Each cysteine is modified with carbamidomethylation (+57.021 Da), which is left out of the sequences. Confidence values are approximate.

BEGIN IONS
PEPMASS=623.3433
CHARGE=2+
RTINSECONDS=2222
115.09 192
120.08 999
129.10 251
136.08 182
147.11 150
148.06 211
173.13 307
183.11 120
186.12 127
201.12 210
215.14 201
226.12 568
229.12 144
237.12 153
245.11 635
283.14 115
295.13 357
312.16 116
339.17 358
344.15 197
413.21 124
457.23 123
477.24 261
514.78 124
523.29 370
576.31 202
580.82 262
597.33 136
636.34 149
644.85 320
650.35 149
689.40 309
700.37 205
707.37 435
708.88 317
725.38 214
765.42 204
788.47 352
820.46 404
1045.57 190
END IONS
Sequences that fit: {"SLPQLGLFQDK": 0.99}
Molecular formula: C57H92N14O17; Mass error: -3.6 ppm; Backbone bonds with an ion: 5 of 10; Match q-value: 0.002; Source protein: Pyruvate carboxylase 1 (PYC1, P11154); Species: Saccharomyces cerevisiae; Cleavage: one end was not made by the enzyme; Residues whose order the peaks leave open: S1-L2, P3-Q4, L7-D10
Peak annotations:
y1: 147.11
y5: 650.35
y6: 707.37
y7: 820.46
y9: 1045.57
y9++: 523.29
b2: 201.12
y1-H2O: 129.10
y2-NH3: 245.11
y9-NH3++: 514.78
b2-H2O: 183.11
a2: 173.13
immonium F: 120.08

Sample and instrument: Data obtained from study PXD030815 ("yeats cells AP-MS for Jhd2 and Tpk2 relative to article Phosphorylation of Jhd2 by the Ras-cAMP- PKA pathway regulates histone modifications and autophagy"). The material is from Saccharomyces cerevisiae. The sample: material: affinity-purified protein complexes from cell lysate; medium: YPD rich medium; time: grown to OD600 1.0; extract: anti-FLAG or IgG bead affinity purification, on-bead trypsin digest. Digestion of the proteins employed trypsin. The peptide ions were fragmented by HCD; the mass spectrometer was Q Exactive HF.